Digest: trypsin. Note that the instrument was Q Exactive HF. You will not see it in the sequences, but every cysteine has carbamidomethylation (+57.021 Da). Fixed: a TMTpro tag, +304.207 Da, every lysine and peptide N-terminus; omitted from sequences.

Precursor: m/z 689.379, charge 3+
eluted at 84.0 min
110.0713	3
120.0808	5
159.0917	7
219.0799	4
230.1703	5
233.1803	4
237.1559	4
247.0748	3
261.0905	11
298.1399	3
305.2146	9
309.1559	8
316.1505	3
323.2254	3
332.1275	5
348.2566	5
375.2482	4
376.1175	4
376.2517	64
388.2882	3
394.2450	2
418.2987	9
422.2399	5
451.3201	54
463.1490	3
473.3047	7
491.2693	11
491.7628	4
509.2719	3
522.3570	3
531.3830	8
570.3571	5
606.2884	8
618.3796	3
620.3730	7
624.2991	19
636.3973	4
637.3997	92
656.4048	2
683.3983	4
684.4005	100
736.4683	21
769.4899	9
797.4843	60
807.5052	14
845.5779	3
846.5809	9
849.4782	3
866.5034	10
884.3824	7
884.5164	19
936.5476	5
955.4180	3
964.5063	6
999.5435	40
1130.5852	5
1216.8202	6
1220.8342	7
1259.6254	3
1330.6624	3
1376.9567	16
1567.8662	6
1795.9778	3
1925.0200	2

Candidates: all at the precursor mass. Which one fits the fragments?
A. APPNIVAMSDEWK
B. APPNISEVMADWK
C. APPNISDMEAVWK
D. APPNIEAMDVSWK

Option: C; peptide: APPNISDMEAVWK.

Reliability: near certain, 99%
Assigned peaks: 159.0917 [immonium W] | 219.0799 [int. DM-CO] | 247.0748 [int. DM] | 261.0905 [int. ME] | 298.1399 [int. ISD-H2O] | 305.2146 [whole tag] | 309.1559 [int. PPN] | 316.1505 [int. ISD] | 332.1275 [int. MEA] | 348.2566 [a1] | 376.1175 [int. DME] | 376.2517 [b1] | 422.2399 [int. PPNI] | 451.3201 [y1] | 463.1490 [int. SDME] | 473.3047 [b2] | 509.2719 [int. PPNIS] | 570.3571 [b3] | 620.3730 [y2-NH3] | 624.2991 [int. PPNISD] | 637.3997 [y2] | 656.4048 [a4] | 684.4005 [b4] | 736.4683 [y3] | 769.4899 [a5] | 797.4843 [b5] | 807.5052 [y4] | 866.5034 [b6-H2O] | 884.5164 [b6] | 936.5476 [y5] | 999.5435 [b7] | 1130.5852 [b8] | 1259.6254 [b9] | 1330.6624 [b10]